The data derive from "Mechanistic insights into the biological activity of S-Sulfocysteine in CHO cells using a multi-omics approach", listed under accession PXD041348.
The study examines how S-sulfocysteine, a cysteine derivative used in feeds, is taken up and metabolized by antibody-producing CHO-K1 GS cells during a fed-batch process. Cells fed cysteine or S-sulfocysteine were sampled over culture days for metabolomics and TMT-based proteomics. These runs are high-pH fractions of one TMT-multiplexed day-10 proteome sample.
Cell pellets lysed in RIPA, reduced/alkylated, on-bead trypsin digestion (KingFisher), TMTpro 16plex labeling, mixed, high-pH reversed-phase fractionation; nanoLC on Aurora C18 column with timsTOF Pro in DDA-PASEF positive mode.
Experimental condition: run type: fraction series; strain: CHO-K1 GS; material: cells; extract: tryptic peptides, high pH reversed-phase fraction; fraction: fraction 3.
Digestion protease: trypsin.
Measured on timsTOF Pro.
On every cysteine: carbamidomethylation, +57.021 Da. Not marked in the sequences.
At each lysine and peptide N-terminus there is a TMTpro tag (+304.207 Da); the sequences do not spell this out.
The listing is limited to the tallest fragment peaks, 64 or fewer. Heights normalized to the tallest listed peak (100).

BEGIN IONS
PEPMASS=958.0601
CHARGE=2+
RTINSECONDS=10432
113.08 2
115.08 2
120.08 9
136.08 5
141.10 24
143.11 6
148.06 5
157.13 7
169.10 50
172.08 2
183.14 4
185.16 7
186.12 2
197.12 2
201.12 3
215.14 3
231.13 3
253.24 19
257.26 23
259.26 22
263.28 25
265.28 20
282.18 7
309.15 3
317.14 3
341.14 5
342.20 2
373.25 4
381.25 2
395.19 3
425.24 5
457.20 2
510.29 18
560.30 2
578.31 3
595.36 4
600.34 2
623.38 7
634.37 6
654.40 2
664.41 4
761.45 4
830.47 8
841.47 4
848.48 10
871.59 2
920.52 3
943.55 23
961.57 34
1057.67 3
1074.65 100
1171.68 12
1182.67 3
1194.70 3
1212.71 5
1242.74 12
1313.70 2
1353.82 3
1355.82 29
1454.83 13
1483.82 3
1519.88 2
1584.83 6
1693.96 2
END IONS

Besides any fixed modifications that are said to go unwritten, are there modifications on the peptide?
None to report.

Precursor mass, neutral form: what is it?
1914.106 Da; that is (m/z − 1.00728) times 2.

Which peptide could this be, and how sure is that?
- QLSQSLLPAIVELAE, probability 98%

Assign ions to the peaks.
148.06 y1
282.18 LPA internal
381.25 PAIV internal
510.29 PAIVE internal
560.30 y5
623.38 PAIVEL internal
761.45 b4
830.47 b5-H2O
841.47 y8
848.48 b5
943.55 b6-H2O
961.57 b6
1074.65 b7
1242.74 b9
1355.82 b10

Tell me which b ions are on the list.
b4, b5, b6, b7, b9 and b10.

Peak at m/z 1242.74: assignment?
What appears at m/z 1242.74 is b9, namely the first 9 residues (QLSQSLLPA), charge 1+.

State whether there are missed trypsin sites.
Zero.

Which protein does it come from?
Protein phosphatase 2, regulatory subunit A, beta (Ppp2r1b, A0A8C2N0K7), residues 382 to 396 (not unique: other genes encoding it, 3).